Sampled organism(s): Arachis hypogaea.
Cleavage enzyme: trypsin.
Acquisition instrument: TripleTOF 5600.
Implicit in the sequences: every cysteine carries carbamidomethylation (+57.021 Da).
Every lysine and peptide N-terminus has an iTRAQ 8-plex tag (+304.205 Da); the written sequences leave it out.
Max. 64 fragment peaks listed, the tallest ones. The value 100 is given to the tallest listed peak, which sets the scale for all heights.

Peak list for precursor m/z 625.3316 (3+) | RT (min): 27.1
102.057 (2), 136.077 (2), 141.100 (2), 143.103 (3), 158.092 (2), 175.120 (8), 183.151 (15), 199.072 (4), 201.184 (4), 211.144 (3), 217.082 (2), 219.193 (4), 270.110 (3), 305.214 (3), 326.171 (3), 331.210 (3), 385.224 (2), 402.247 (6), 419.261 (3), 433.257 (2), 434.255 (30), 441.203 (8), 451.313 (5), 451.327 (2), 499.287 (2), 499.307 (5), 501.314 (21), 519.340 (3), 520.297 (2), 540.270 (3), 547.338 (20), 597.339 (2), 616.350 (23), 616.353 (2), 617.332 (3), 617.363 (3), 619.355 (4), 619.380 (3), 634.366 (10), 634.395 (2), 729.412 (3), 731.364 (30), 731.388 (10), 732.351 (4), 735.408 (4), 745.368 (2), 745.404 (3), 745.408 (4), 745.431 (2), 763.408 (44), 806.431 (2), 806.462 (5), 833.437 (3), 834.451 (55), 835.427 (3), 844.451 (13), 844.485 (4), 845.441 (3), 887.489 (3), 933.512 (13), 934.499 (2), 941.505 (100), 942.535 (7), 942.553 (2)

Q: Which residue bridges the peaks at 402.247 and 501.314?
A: The peaks are 99.067 apart, matching valine (V) with residue mass 99.068.

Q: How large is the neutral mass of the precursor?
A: Subtract 1.00728 from the m/z and multiply the result by 3: 1872.973 Da.

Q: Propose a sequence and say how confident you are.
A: EISEAVPIDDVAGVR
Reliability: secure, 99%
Runners-up: nothing close

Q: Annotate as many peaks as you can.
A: 158.092 = y1-NH3 | 175.120 = y1 | 183.151 = internal-PI-CO | 199.072 = internal-SE-H2O | 211.144 = internal-PI | 217.082 = internal-SE | 305.214 = intact tag | 326.171 = internal-PID | 331.210 = y3 | 385.224 = y4-NH3 | 402.247 = y4 | 434.255 = b1 | 501.314 = y5 | 519.340 = a2 | 540.270 = internal-PIDDV | 547.338 = b2 | 616.350 = y6 | 616.353 = b3-H2O | 634.366 = b3 | 731.364 = y7 | 745.404 = b4-H2O | 763.408 = b4 | 834.451 = b5 | 844.451 = y8 | 933.512 = b6 | 941.505 = y9

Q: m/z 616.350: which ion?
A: m/z 616.350 corresponds to y6, i.e. the last 6 residues (DVAGVR), charge 1+.

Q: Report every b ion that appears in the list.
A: b1, b2, b3, b4, b5 and b6.